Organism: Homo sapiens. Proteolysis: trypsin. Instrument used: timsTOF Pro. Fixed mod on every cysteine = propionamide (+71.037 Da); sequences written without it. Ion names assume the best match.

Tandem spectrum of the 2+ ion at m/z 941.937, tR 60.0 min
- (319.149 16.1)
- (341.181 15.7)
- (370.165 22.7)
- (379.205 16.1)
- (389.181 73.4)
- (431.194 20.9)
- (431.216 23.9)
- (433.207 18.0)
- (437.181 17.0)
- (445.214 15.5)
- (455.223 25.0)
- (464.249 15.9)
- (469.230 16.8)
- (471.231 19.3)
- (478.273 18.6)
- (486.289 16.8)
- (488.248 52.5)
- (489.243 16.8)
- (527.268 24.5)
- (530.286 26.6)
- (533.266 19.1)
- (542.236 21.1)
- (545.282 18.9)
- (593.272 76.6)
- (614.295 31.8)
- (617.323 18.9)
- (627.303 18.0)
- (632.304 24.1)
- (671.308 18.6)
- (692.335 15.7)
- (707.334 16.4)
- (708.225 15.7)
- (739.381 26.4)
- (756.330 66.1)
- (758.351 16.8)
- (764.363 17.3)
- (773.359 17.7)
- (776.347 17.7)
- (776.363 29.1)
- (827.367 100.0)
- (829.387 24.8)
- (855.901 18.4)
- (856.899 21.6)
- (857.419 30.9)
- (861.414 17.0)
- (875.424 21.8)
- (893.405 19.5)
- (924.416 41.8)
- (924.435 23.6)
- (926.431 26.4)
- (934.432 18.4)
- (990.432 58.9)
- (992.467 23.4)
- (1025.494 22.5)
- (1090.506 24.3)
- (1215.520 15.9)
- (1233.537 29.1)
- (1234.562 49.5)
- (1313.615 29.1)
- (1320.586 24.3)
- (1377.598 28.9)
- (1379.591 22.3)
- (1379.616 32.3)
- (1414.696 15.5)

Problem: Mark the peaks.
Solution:
389.181 b4-H2O
437.181 y3
488.248 b5-H2O
593.272 y5
632.304 b7-H2O
692.335 y6-CH4SO
707.334 b8
756.330 y6
773.359 y15-H2O++
776.363 b9-H2O
827.367 y7
855.901 y16++
875.424 b10-H2O
926.431 y8-CH4SO
990.432 y8
1233.537 y11
1313.615 y13-CH4SO
1320.586 y12
1377.598 y13

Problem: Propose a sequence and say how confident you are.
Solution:
  ATFSVGSGSVYAYGVM[+15.9949]DR (0.99)

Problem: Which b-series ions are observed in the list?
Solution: b8.

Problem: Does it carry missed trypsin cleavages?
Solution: Zero.

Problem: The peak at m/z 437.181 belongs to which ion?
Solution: m/z: 437.181 | Ion: y3 | Description: the last 3 residues (MDR), charge 1+

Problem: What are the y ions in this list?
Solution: y3, y5, y6, y7, y8, y11, y12, y13 and y16.